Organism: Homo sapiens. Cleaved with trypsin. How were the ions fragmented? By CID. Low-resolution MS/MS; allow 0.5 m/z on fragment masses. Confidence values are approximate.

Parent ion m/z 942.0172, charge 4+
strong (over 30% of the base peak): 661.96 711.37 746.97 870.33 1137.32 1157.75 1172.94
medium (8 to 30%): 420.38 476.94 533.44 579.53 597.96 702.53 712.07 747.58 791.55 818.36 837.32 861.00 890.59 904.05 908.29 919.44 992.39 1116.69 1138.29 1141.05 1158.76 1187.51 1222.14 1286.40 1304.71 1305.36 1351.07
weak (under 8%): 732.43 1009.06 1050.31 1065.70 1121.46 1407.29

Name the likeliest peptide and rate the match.
[TMTpro]-AYYHLLEQVAPK[TMTpro]GDEEGVPAVVIDMSGLR, secure, 99%

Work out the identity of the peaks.
b4^2 (420.38), b5^2 (476.94), b6^2 (533.44), y11^2 (579.53), b7^2 (597.96), b8^2 (661.96), b3 (702.53), b9^2 (711.37), b14^3 (732.43), b10^2 (746.97), y7 (791.55), b16^3 (818.36), b17^3 (837.32), b18^3 (870.33), y8 (890.59), b22^3 (992.39), b6 (1065.70), y19^2 (1137.32), b26^3 (1141.05), y11 (1157.75), y11 isotope (1158.76), y20^2 (1172.94), y21^2 (1222.14), y22^2 (1286.40), b18^2 or b8-18 (1304.71), y23^2 (1351.07), y24^2 (1407.29)

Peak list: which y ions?
y7, y8, y11, y19, y20, y21, y22, y23 and y24.

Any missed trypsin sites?
1 missed, following K12.